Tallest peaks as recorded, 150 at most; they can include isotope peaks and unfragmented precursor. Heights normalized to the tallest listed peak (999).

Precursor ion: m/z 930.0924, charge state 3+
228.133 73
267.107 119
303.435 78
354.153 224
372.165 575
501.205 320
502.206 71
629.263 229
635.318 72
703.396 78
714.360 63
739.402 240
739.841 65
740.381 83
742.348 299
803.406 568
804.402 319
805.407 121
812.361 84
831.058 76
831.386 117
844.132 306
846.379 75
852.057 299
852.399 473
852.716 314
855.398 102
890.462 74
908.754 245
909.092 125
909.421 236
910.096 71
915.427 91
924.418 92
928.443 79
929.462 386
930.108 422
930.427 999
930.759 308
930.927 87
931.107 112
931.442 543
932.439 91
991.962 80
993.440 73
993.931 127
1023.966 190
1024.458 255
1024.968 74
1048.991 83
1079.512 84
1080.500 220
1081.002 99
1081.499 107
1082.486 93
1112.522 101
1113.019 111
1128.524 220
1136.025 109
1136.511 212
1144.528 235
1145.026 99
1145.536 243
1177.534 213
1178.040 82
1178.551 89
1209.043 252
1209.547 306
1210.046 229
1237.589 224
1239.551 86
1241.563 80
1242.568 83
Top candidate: AYHEQLSVAEITNAC[Carbamidomethyl]FEPANQM[Oxidation]VK with a sodium ion in place of a proton (+21.982 Da); the site is not settled
ID confidence: about even
Runners-up: none in contention
Precursor neutral mass: 2787.255 Da
Fragment annotation: int HE = 267.107; b(3)-H2O+ = 354.153; b(3)+ = 372.165; b(4)+ = 501.205; b(4)+ iso1 = 502.206; b(5)+ = 629.263; y(5)+ = 635.318; y(7)-CH4SO+ = 739.402; b(13)++ = 739.841; b(6)+ = 742.348; y(7)+ = 803.406; y(7)+ iso1 = 804.402; y(7)+ iso2 = 805.407; b(7)-NH3+ = 812.361; b(15)-H2O++ = 846.379; y(22)+++ = 852.057; precursor-CH4SO+++ = 908.754; precursor-CH4SO+++ iso1 = 909.092; precursor-CH4SO+++ iso2 = 909.421; y(8)-NH3+ = 915.427; precursor-NH3+++ = 924.418; b(8)+ = 928.443; y(18)-CH4SO++ = 991.962; b(17)++ = 993.440; y(18)++ = 1023.966; y(18)++ iso1 = 1024.458; y(18)++ iso2 = 1024.968; y(9)+ = 1079.512; y(19)++ = 1080.500; y(19)++ iso1 = 1081.002; y(19)++ iso2 = 1081.499; y(20)-NH3++ = 1136.025; y(20)++ = 1144.528; y(20)++ iso1 = 1145.026; y(20)++ iso2 = 1145.536; y(21)++ = 1209.043; y(21)++ iso1 = 1209.547; y(21)++ iso2 = 1210.046; y(10)+ = 1239.551

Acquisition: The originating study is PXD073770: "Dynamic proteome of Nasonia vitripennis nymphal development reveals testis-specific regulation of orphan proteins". The origin of the sample is Nasonia vitripennis. Proteins were subjected to digestion with trypsin. Instrument of acquisition: Q Exactive HF.